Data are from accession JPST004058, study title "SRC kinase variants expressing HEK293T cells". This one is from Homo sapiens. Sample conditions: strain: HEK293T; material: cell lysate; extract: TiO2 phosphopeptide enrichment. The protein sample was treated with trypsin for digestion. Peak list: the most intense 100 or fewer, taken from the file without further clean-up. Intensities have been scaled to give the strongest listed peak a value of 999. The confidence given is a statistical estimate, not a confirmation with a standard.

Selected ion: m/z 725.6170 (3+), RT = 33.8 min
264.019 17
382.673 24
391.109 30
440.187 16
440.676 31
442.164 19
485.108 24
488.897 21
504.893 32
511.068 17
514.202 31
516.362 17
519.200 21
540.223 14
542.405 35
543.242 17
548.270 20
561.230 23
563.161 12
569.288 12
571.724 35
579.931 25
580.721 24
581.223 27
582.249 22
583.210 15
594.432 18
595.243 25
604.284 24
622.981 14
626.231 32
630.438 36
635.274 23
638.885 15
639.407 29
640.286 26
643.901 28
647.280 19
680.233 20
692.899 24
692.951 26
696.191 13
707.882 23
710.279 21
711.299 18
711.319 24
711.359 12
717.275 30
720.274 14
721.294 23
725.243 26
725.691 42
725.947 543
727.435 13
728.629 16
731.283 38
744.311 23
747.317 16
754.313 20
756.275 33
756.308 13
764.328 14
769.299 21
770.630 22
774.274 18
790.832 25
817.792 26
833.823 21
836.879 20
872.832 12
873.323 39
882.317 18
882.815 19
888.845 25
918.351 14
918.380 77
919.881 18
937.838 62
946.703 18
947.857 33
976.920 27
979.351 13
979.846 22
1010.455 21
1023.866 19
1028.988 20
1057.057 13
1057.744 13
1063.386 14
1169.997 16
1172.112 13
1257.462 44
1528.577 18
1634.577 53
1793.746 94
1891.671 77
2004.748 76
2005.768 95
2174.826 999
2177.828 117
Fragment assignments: [(918.380, "y(7)"), (710.279, "y(11)^2"), (391.109, "b(2)"), (756.275, "b(5)"), (514.202, "b(7)^2"), (571.724, "b(8)^2"), (1257.462, "b(9)"), (1528.577, "b(12)"), (979.351, "b(14)^2"), (692.951, "precursor-H3PO4^3"), (2174.826, "precursor"), (979.846, "b(14)^2+i")]
Candidate: Y[Phospho]FLHDDRDDGVDY[Phospho]WAK
Match probability: 90%
Modifications: phosphorylation on Y1 and phosphorylation on Y13
Molecular formula: C92H125N23O35P2
Cleavages seen: 7 of 15
Species: Homo sapiens
Observed mass: 2173.829 Da
Stretches of unproven order: Y1-F2, L3-D5, D6-R7, G10-D12, Y13-W14, A15-K16